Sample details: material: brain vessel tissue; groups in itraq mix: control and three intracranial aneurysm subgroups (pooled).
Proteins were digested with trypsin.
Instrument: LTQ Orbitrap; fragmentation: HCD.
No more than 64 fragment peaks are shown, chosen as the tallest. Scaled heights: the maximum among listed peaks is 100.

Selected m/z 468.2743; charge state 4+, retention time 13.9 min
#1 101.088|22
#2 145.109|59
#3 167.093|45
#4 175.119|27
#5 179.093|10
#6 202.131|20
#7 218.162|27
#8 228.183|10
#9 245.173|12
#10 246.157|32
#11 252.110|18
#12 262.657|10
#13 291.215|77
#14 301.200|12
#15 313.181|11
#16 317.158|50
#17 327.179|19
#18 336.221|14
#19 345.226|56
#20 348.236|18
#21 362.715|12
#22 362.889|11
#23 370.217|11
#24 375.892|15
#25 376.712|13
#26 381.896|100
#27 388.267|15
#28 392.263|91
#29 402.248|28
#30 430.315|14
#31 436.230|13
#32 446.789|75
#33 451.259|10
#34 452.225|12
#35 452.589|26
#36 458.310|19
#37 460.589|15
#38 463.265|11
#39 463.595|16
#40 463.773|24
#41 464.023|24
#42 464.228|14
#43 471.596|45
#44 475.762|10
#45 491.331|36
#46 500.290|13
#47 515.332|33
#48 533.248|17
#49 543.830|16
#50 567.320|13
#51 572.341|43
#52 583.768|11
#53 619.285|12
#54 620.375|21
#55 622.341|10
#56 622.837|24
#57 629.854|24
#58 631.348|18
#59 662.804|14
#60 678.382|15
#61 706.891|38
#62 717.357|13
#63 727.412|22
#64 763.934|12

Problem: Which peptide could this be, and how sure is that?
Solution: [iTRAQ4plex]-TVIGPDGH[Carbamidomethyl]K[iTRAQ4plex]EVTK[iTRAQ4plex]
Probability correct: 90%

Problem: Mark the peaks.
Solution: 145.109: intact tag; 218.162: a1; 246.157: b1; 252.110: internal GH[Carbamidomethyl]; 291.215: y1; 345.226: b2; 362.889: y6^3+; 381.896: y7^3+; 392.263: y2; 402.248: internal K[iTRAQ4plex]E; 430.315: a3; 446.789: y5^2+; 452.589: y9^3+; 458.310: b3; 460.589: b10^3+; 463.773: parent-18^4+; 464.023: parent-17^4+; 471.596: y10^3+; 491.331: y3; 515.332: b4; 543.830: y6^2+; 572.341: y7^2+; 620.375: y4; 629.854: y8^2+; 678.382: y9^2+; 706.891: y10^2+; 727.412: b6

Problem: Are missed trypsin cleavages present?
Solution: The peptide has 1, after K9.

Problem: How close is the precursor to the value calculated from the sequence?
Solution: Taking 468.2744 as the calculated m/z, the error equals -0.2 ppm.